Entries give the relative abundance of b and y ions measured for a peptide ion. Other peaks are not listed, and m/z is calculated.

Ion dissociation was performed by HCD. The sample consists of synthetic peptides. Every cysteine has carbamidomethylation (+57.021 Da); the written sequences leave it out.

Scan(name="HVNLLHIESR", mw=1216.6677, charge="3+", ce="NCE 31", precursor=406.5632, MZ=[175.1190,237.1346,262.1510,321.1719,351.1775,357.7059,377.7140,391.1936,434.2560,464.2616,478.7693,491.2774,504.2776,540.8116,577.3456,641.3365,754.4206,867.5047], h=[14.0,27.0,26.0,53.0,22.0,19.0,10.0,50.0,4.0,50.0,1.0,11.0,100.0,15.0,42.0,67.0,19.0,6.0], annotation=["y1","b2","y2","y5^2+","b3","b6^2+","y6^2+","y3","y7^2+","b4","b8^2+","y8^2+","y4","y9^2+","b5","y5","y6","y7"])

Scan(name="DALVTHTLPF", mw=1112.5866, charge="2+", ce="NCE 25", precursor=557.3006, MZ=[166.0863,187.0713,263.1390,300.1554,399.2238,464.2686,474.7611,637.3304,715.3774,738.3781,814.4457,851.4622], h=[8.0,9.0,100.0,11.0,3.0,3.0,3.0,2.0,7.0,9.0,9.0,39.0], annotation=["y1","b2","y2","b3","b4","y8^2+","b9^2+","b6","y6","b7","y7","b8"])

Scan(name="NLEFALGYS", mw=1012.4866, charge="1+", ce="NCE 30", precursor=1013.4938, MZ=[228.1343,269.1132,326.1347,357.1768,439.2187,504.2453,510.2558,575.2824,657.3243,688.3665,745.3879,908.4512], h=[100.0,10.0,5.0,86.0,8.0,36.0,4.0,37.0,3.0,7.0,7.0,2.0], annotation=["b2","y2","y3","b3","y4","b4","y5","b5","y6","b6","b7","b8"])

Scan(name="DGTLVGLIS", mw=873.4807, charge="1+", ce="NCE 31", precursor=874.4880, MZ=[219.1339,274.1034,387.1874,486.2558,543.2773,656.3614], h=[23.1,100.0,98.4,47.7,76.9,38.5], annotation=["y2","b3","b4","b5","b6","b7"])

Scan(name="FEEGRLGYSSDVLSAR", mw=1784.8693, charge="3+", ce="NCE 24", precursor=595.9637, MZ=[246.1561,277.1183,333.1881,406.1609,417.7194,446.2722,476.7298,520.2458,545.3406,563.7618,619.2834,621.2753,660.3675,670.8095,690.8651,732.3675,747.3995,755.3864,789.3890,819.9077,834.4316,952.4523,1039.4844,1241.5433], h=[1.0,28.0,11.0,3.0,2.0,23.0,3.0,4.0,11.0,1.0,1.0,13.0,10.0,4.0,19.0,1.0,11.0,100.0,3.0,26.0,8.0,5.0,2.0,4.0], annotation=["y2","b2","y3","b3","y8^2+","y4","b8^2+","b9^2+","y5","b10^2+","b5","b11^2+","y6","b12^2+","y13^2+","b6","y7","y14^2+","b7","y15^2+","y8","b8","b9","b11"])

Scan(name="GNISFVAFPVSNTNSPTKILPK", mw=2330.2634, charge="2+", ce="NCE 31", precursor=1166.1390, MZ=[147.1128,172.0717,244.1656,285.1557,357.2496,372.1878,470.3337,519.2562,598.4286,618.3246,689.3617,748.4276,796.5291,821.9618,836.4301,857.4803,883.5612,907.0145,980.5488,997.6041,1032.5513,1098.6517,1212.6947,1299.7267,1398.7952,1495.8479,1642.9163,1713.9534,1813.0219,1960.0902,1975.0283], h=[4.0,7.0,33.0,8.0,10.0,7.0,3.0,6.0,3.0,12.0,15.0,13.0,12.0,9.0,12.0,6.0,5.0,5.0,3.0,2.0,1.0,4.0,6.0,15.0,4.0,100.0,23.0,22.0,8.0,2.0,1.0], annotation=["y1","b2","y2","b3","y3","b4","y4","b5","y5","b6","b7","y14^2+","y7","y15^2+","b8","y16^2+","y8","y17^2+","y18^2+","y9","b10","y10","y11","y12","y13","y14","y15","y16","y17","y18","b19"])

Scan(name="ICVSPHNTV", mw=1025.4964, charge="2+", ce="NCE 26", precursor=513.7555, MZ=[110.0706,118.0863,219.1339,274.1220,373.1904,404.6922,455.2160,457.2134,460.2224,470.2358,567.2885,654.3206,694.3341,753.3890,808.3770,913.4196], h=[5.0,4.0,5.0,90.0,14.0,7.0,9.0,33.0,5.0,25.0,48.0,48.0,4.0,100.0,3.0,53.0], annotation=["immonium H","y1","y2","b2","b3","b7^2+","b8^2+","y8^2+","b4","y4","y5","y6","b6","y7","b7","y8"])

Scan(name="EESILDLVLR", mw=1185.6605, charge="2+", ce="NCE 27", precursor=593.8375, MZ=[175.1190,259.0925,288.2030,346.1245,364.7369,387.2714,421.2789,459.2086,500.3555,572.2926,615.3824,728.4665,841.5505,928.5826], h=[6.0,17.0,16.0,9.0,2.0,17.0,2.0,4.0,20.0,1.0,68.0,100.0,12.0,39.0], annotation=["y1","b2","y2","b3","y6^2+","y3","y7^2+","b4","y4","b5","y5","y6","y7","y8"])

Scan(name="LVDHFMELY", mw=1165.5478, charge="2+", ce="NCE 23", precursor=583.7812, MZ=[182.0812,213.1598,295.1652,424.2078,436.7022,465.2456,493.2442,612.3140,743.3545,872.3971,954.4026,985.4811,1053.4709], h=[94.0,3.0,40.0,3.0,15.0,2.0,18.0,6.0,13.0,100.0,7.0,100.0,1.0], annotation=["y1","b2","y2","y3","b7^2+","b4","b8^2+","b5","b6","b7","y7","b8","y8"])

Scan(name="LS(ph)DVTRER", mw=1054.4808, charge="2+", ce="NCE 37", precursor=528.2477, MZ=[175.1190,281.1588,304.1616,330.6930,388.2065,460.2627,561.3104,660.3787,775.4057], h=[27.0,5.0,5.0,100.0,9.0,2.0,4.0,5.0,1.0], annotation=["y1","y4^2+","y2","y5^2+","y6^2+","y3","y4","y5","y6"])

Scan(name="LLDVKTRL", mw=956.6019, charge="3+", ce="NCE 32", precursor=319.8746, MZ=[132.1019,227.1754,259.1765,288.2030,308.7107,342.2024,366.2242,389.2507,413.7609,422.7662,517.3456,616.4141,731.4410], h=[4.0,4.0,12.0,5.0,26.0,3.0,15.0,73.0,3.0,4.0,100.0,42.0,41.0], annotation=["y1","b2","y4^2+","y2","y5^2+","b3","y6^2+","y3","b7^2+","y7^2+","y4","y5","y6"])

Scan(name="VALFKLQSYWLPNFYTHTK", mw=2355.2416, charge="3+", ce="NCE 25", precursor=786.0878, MZ=[147.1128,171.1128,284.1969,431.2653,486.2671,504.2509,560.7929,618.8424,649.3304,653.8326,672.4443,675.3845,778.8802,796.3988,887.5349,910.4418,963.4991,1007.4945,1037.0333,1050.5983,1093.5753,1120.5786,1129.0939,1236.6776,1306.6578,1349.7616], h=[4.0,7.0,3.0,2.0,3.0,47.0,10.0,11.0,5.0,4.0,4.0,5.0,2.0,6.0,5.0,5.0,4.0,100.0,4.0,25.0,6.0,10.0,4.0,20.0,5.0,12.0], annotation=["y1","b2","b3","b4","y4","y8^2+","y9^2+","b10^2+","y5","y10^2+","b6","b11^2+","y12^2+","y6","b8","y7","y15^2+","y8","y16^2+","b9","y17^2+","y9","y18^2+","b10","y10","b11"])